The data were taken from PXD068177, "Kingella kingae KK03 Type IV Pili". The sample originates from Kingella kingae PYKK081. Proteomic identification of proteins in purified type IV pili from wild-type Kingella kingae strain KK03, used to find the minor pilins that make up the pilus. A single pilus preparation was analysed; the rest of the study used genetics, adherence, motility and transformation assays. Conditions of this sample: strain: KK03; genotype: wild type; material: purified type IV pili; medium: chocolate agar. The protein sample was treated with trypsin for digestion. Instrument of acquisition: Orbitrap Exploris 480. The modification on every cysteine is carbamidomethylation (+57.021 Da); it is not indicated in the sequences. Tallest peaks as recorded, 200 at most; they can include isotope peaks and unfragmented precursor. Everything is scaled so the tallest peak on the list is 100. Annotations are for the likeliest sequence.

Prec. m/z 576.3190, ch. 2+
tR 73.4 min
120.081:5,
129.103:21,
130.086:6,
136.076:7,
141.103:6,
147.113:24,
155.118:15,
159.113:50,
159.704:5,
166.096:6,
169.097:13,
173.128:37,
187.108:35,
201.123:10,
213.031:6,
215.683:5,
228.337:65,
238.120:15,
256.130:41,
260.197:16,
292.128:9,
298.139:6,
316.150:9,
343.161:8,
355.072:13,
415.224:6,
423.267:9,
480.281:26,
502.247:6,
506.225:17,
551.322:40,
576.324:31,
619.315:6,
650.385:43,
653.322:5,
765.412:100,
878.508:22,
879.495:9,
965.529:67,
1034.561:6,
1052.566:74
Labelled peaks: 129.103: y1-H2O, 130.086: y1-NH3, 136.076: Imm-Y, 147.113: y1, 159.113: a2, 169.097: b2-H2O, 173.128: int. SI-CO, 187.108: b2, 201.123: int. SI, 256.130: b3-H2O, 260.197: y2, 292.128: int. AGY, 298.139: int. SID-H2O, 316.150: int. SID, 343.161: int. DVAG, 423.267: y3, 480.281: y4, 502.247: b5, 551.322: y5, 650.385: y6, 765.412: y7, 878.508: y8, 965.529: y9, 1034.561: y10-H2O, 1052.566: y10
Call: VSSIDVAGYLK, 99%
Modified residues: none
Elemental formula: C52H86N12O17
Monoisotopic mass: 1150.6234 Da
Precursor error: +0.1 ppm
Share of listed intensity explained: 76%
Cleavages seen: 10 of 10
Source protein: Heme-repressible hemoglobin-binding protein (hgpA, A0AAX2J340)
Residues: 190-200
Protein's organism: Kingella kingae
Measured neutral mass: 1150.623 Da